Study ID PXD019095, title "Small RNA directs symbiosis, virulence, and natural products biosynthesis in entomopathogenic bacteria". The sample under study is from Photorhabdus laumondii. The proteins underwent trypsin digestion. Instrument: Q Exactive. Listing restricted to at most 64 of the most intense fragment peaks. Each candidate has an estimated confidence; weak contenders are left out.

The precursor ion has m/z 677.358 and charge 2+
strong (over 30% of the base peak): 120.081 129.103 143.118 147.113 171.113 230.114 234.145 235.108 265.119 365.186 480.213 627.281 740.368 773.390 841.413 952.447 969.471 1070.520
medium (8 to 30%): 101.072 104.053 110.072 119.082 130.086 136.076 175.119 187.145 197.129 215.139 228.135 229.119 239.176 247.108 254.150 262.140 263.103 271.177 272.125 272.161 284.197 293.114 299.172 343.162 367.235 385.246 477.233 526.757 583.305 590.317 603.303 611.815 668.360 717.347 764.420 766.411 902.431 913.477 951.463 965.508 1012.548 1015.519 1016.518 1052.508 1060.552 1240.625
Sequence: LGLTQTIFDMSK
Posterior probability: 0.99
PTMs: none; Molecular formula: C60H100N14O19S; Bond coverage: 11 of 11; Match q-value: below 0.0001; Source protein: Outer membrane protein TolC (tolC, A0A6L9JMY8); Species: Photorhabdus laumondii; Neutral mass: 1352.701 Da; Order not fixed by the main ion series: none
Labelled peaks:
| m/z | ion |
|---|---|
| 101.072 | immonium Q |
| 104.053 | immonium M |
| 120.081 | immonium F |
| 129.103 | y1-H2O+ |
| 130.086 | y1-NH3+ |
| 143.118 | a2+ |
| 147.113 | y1+ |
| 171.113 | b2+ |
| 187.145 | internal-LT-CO |
| 197.129 | internal-LT-H2O |
| 215.139 | internal-LT |
| 230.114 | internal-TQ |
| 234.145 | y2+ |
| 235.108 | internal-FD-CO |
| 254.150 | internal-GLT-H2O |
| 263.103 | internal-FD |
| 272.161 | internal-GLT |
| 284.197 | b3+ |
| 365.186 | y3+ |
| 367.235 | b4-H2O+ |
| 385.246 | b4+ |
| 477.233 | internal-TIFD |
| 480.213 | y4+ |
| 526.757 | y9-H2O++ |
| 583.305 | y10-H2O++ |
| 611.815 | y11-H2O++ |
| 627.281 | y5+ |
| 668.360 | p-H2O++ |
| 740.368 | y6+ |
| 841.413 | y7+ |
| 951.463 | y8-H2O+ |
| 952.447 | y8-NH3+ |
| 969.471 | y8+ |
| 1052.508 | y9-H2O+ |
| 1070.520 | y9+ |
| 1240.625 | y11+ |